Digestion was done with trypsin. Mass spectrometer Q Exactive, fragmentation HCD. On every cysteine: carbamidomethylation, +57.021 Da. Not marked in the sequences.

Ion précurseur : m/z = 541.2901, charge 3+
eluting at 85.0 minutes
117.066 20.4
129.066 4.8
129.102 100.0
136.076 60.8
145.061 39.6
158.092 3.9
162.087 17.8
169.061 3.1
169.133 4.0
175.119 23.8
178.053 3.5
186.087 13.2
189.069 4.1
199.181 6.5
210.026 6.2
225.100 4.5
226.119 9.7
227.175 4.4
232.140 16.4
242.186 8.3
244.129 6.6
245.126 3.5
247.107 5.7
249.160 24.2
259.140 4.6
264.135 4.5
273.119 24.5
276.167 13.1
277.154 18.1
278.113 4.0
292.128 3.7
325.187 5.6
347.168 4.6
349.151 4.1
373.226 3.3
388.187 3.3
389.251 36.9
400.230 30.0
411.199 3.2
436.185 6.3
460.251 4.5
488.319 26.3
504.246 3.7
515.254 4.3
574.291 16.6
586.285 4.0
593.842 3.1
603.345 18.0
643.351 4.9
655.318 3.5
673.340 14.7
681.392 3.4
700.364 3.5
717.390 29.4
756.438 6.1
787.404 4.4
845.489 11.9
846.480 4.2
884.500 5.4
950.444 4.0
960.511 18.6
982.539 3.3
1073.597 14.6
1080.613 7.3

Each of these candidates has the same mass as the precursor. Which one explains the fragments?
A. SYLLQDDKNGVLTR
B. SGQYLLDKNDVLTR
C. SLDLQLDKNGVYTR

B: SGQYLLDKNDVLTR.

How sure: near certain
Labelled peaks: 136.076 is Y immonium, 145.061 is b(2), 389.251 is y(3), 717.390 is y(6), 488.319 is y(4), 273.119 is b(3), 249.160 is int(YL-CO), 175.119 is y(1), 117.066 is a(2), 960.511 is y(8), 277.154 is int(YL), 603.345 is y(5), 1073.597 is y(9), 186.087 is int(GQ), 276.167 is y(2), 845.489 is y(7), 244.129 is int(DK), 199.181 is int(LL-CO), 436.185 is b(4), 259.140 is y(2)-NH3, 264.135 is int(QY-CO), 227.175 is int(LL), 349.151 is int(GQY), 158.092 is y(1)-NH3, 292.128 is int(QY), 700.364 is y(6)-NH3, 245.126 is a(3), 593.842 is y(10)++
Probably co-isolated: LKMGLPVQLKDPQR, 3+, precursor 541.65. Ions: 242.186 is b(2), 373.226 is b(3), 400.230 is y(3), 515.254 is y(4), 643.351 is y(5), 756.438 is y(6), 884.500 is y(7), 1080.613 is y(9)